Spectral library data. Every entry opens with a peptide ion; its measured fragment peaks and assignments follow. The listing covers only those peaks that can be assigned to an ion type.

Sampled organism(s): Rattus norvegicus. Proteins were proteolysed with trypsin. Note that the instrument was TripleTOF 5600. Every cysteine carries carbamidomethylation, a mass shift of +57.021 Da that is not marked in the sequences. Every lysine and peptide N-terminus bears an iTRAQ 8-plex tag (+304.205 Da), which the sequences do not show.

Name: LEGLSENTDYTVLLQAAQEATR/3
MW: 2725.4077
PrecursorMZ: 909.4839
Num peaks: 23
271.14 40 int QAA
276.16 34 y2
305.21 27 cleaved tag
313.18 18 int LQA
347.21 51 y3
390.30 26 a1
418.29 83 b1
547.34 91 b2
587.28 23 y5-17
604.30 51 y5
675.34 45 y6
746.37 49 y7
786.45 39 b5-18
856.42 38 y8-18
857.40 36 y8-17
874.43 100 y8
933.52 75 b6
987.53 41 y9
1083.56 18 y10-17
1100.61 37 y10
1148.61 26 b8
1199.69 27 y11
1263.65 32 b9
Probability: 99%

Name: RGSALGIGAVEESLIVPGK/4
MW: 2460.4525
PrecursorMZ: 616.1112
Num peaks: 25
102.05 20 immonium E
259.09 18 int EE
303.19 26 y3^2
305.21 18 cleaved tag
423.76 40 b6^2
451.31 24 y1
480.30 18 b7^2
508.33 31 y2
544.33 79 b9^2
593.85 38 b10^2
605.36 16 b3
605.39 92 y3
648.40 13 a4
658.37 22 b11^2
676.40 17 b4
704.46 17 y4
722.91 26 b12^2
757.40 33 b13-18^2
813.96 13 b14-18^2
829.49 19 b6-17
846.50 35 b6
1016.60 100 b8
1087.65 26 b9
1186.70 17 b10
1531.83 13 b13
Probability: 99%

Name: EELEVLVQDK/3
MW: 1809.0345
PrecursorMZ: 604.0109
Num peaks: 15
305.21 9 cleaved tag
406.27 6 a1
434.26 33 b1
451.31 61 y1
535.30 10 a2
563.29 37 b2
566.35 24 y2
658.36 5 b3-18
676.38 70 b3
694.40 25 y3
793.47 18 y4
805.42 100 b4
904.49 6 b5
1017.58 24 b6
1116.62 7 b7
Probability: 99%

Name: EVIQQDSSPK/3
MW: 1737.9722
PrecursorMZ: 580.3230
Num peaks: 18
101.07 5 immonium Q
242.15 9 int IQ
244.09 7 int QD
274.69 11 y2^2
305.21 9 cleaved tag
372.15 7 int QQD
406.26 7 a1
434.25 96 b1
434.28 13 y1-17
451.31 37 y1
505.33 14 a2
533.32 100 b2
548.37 36 y2
618.41 9 a3
646.42 15 b3
722.44 7 y4
774.47 10 b4
902.52 5 b5
Probability: 99%